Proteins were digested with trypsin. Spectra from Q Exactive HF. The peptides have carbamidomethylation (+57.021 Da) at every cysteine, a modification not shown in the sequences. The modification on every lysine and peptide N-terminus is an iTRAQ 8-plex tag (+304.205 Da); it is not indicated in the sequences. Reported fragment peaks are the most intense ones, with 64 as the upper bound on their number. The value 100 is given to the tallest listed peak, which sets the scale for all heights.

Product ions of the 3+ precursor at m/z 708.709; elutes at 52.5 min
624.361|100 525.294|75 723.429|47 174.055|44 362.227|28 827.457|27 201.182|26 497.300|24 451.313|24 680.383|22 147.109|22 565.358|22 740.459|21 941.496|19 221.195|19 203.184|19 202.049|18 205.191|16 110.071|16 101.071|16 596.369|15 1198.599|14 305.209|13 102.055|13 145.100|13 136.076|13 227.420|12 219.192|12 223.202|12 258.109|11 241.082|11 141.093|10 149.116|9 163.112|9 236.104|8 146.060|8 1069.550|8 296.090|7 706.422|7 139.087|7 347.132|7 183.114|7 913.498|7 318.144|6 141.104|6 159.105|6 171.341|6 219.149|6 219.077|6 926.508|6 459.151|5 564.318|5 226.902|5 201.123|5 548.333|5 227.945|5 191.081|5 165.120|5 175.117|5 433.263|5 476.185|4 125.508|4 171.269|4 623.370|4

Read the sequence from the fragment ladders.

The precursor sits at m/z 708.709 with charge 3+, so the neutral mass is 2123.105 Da.

The y series goes from the C-terminus, and its starting value is water plus a proton (19.018):
y1 451.313: +432.295 = K(+304.21)
y2 565.358: +114.045 = N
y3 680.383: +115.025 = D
y4 827.457: +147.074 = F
y5 926.508: +99.051 = V
What remains between the final y ion and the whole peptide (MH+)? 1197.60 = a stretch that the mass alone does not identify

b fragments, read from the N-terminus, starting with one proton (1.007):
b1 362.227: +361.220 = G with the terminal +304.21
b2 525.294: +163.067 = Y
b3 624.361: +99.067 = V
b4 723.429: +99.068 = V
b? 941.496: +218.067 = a gap that could be A + M(+15.99), or M + S
b? 1069.550: +128.054 = Q
b? 1198.599: +129.049 = E

From these steps alone: GYVV[gap 218.067]QEVFDNK.

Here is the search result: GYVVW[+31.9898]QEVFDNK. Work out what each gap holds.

The gap of 218.067 is W[+31.9898], calculated 218.069.
Whole peptide: calculated 2123.115 Da, measured 2123.105.

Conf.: 90%
What each peak is:
101.071 → immonium Q
102.055 → immonium E
136.076 → immonium Y
258.109 → int. QE
305.209 → intact tag
318.144 → int. VW[+31.9898]
347.132 → int. W[+31.9898]Q
362.227 → b1
451.313 → y1
497.300 → a2
525.294 → b2
548.333 → y2-NH3
565.358 → y2
596.369 → a3
624.361 → b3
680.383 → y3
723.429 → b4
827.457 → y4
913.498 → a5
926.508 → y5
941.496 → b5
1069.550 → b6
1198.599 → b7